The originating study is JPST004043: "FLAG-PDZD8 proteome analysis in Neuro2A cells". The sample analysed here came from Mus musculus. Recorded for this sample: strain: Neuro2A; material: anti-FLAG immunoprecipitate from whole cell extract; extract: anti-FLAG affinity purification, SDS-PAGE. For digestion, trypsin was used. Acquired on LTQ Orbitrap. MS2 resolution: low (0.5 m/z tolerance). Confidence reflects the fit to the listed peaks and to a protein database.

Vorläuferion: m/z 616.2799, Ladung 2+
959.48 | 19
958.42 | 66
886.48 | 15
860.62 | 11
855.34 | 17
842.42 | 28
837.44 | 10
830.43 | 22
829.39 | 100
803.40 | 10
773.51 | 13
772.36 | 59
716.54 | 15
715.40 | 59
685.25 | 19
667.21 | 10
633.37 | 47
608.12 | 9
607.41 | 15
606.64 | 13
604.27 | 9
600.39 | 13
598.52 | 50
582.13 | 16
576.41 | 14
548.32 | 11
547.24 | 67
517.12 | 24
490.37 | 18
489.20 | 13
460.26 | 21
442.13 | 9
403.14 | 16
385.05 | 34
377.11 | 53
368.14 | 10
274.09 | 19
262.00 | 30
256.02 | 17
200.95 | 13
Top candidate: (+57.02)-DTEGGPAGLDSR (70%); else none of these (30%)
Observed mass: 1230.545 Da
Marked peaks:
959.48 | 19 y10 M+1
958.42 | 66 y10
886.48 | 15 ?
860.62 | 11 ?
855.34 | 17 b9
842.42 | 28 ?
837.44 | 10 b9-H2O
830.43 | 22 y9 M+1
829.39 | 100 y9
803.40 | 10 ?
773.51 | 13 y8 M+1
772.36 | 59 y8
716.54 | 15 y7 M+1
715.40 | 59 y7
685.25 | 19 b7
667.21 | 10 b7-H2O
633.37 | 47 ?
608.12 | 9 ?
607.41 | 15 parent-H2O++
606.64 | 13 ?
604.27 | 9 ?
600.39 | 13 ?
598.52 | 50 ?
582.13 | 16 ?
576.41 | 14 ?
548.32 | 11 y5 M+1
547.24 | 67 y5
517.12 | 24 b5
490.37 | 18 y4
489.20 | 13 a5
460.26 | 21 b4
442.13 | 9 b4-H2O
403.14 | 16 b3
385.05 | 34 b3-H2O
377.11 | 53 y3
368.14 | 10 ?
274.09 | 19 b2
262.00 | 30 y2
256.02 | 17 b2-H2O
200.95 | 13 ?